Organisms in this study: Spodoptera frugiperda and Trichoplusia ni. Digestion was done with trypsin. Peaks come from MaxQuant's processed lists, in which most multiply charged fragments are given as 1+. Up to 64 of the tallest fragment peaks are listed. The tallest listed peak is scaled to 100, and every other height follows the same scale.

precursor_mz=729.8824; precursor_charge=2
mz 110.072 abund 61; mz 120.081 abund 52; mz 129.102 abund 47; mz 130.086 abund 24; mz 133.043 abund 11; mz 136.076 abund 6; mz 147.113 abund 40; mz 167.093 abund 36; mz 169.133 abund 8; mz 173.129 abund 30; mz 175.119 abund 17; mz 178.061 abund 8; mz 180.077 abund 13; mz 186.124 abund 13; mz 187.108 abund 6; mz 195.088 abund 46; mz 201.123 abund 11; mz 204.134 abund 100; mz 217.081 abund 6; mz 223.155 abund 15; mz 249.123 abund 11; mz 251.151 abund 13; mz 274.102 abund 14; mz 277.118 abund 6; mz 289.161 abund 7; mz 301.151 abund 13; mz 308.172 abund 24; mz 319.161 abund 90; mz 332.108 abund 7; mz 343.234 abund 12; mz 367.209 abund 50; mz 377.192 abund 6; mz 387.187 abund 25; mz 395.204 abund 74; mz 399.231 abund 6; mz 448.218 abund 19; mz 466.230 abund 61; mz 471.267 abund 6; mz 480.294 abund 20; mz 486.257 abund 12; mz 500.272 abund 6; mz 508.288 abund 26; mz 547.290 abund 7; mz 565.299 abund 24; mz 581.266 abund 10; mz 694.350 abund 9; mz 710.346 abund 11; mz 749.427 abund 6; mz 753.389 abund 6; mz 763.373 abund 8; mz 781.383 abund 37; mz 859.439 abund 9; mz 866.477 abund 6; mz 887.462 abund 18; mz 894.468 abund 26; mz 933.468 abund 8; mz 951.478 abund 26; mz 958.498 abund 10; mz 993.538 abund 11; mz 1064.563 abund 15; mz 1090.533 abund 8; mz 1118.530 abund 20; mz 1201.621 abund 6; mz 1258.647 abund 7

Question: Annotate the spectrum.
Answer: 110.072 [imm. H] | 120.081 [imm. F] | 129.102 [y1-H2O] | 130.086 [y1-NH3] | 147.113 [y1] | 167.093 [internal-GH-CO] | 173.129 [a2] | 186.124 [y2-H2O] | 187.108 [y2-NH3] | 195.088 [internal-GH] | 201.123 [b2] | 204.134 [y2] | 223.155 [internal-HI-CO] | 251.151 [internal-HI] | 274.102 [internal-SDA] | 301.151 [y3-H2O] | 308.172 [internal-LGH] | 319.161 [y3] | 367.209 [a4] | 377.192 [b4-H2O] | 387.187 [internal-ISDA] | 395.204 [b4] | 448.218 [y4-H2O] | 466.230 [y4] | 480.294 [a5] | 508.288 [b5] | 565.299 [y5] | 710.346 [b7] | 749.427 [y7] | 753.389 [a8] | 763.373 [b8-H2O] | 781.383 [b8] | 866.477 [a9] | 894.468 [b9] | 933.468 [y9-H2O] | 951.478 [y9] | 993.538 [b10] | 1064.563 [y10] | 1201.621 [y11] | 1258.647 [y12]

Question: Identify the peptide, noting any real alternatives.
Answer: SLGHISDAIVFN[Deamidated]GK [99%]

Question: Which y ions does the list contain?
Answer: y1, y2, y3, y4, y5, y7, y9, y10, y11 and y12.

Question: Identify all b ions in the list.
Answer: b2, b4, b5, b7, b8, b9 and b10.